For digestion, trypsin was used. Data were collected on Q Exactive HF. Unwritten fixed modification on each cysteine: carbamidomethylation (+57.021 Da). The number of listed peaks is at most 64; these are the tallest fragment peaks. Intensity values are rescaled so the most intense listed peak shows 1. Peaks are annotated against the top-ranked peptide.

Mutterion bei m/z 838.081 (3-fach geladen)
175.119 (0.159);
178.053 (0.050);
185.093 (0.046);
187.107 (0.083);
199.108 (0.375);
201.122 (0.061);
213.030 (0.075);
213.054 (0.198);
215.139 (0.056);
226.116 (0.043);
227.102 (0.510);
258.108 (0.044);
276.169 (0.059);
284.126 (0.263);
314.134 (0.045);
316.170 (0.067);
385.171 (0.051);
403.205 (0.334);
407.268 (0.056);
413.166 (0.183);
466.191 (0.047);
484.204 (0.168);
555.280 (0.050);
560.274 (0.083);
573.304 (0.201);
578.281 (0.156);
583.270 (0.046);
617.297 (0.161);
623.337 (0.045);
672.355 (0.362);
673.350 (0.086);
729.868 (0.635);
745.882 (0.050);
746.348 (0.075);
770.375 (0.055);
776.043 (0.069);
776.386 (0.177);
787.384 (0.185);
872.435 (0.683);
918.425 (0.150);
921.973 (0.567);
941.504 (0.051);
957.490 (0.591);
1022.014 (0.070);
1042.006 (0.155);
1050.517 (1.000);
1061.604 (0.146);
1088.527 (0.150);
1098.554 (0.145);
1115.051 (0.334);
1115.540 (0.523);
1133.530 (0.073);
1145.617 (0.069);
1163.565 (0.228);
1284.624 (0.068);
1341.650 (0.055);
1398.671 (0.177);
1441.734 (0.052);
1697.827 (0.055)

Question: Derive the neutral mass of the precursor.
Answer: 2511.221 Da, i.e. (m/z − 1.00728) × 3.

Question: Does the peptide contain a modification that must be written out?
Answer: None.

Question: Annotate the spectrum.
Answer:
y1 +R 175.119
y3 +NN 403.205
y5 +VD 617.297
y6 +E 746.348
y8 +TA 918.425
y10 +GL 1088.527
y12++ +RV 672.355
y13++ +D 729.868
y14++ +D 787.384
y16++ +AV 872.435
y17++ +V 921.973
y18++ +A 957.490
y19++ +E 1022.014
y20++ +G 1050.517
y21++ +E 1115.051
y22++ +P 1163.565
y22+++ 776.043
b2 +VS 187.107
y20-NH3++ 1042.006
internal-SP 185.093
internal-PE-CO 199.108
internal-LT 215.139
internal-PE 227.102
internal-GEA 258.108
internal-PEG 284.126
internal-SPE 314.134
internal-PEGE 413.166
internal-PEGEA 484.204
internal-PEGEAV 583.270

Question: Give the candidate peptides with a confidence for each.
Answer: VSPEGEAVAVDDRVGLTAEVDNNR
Probability: 99%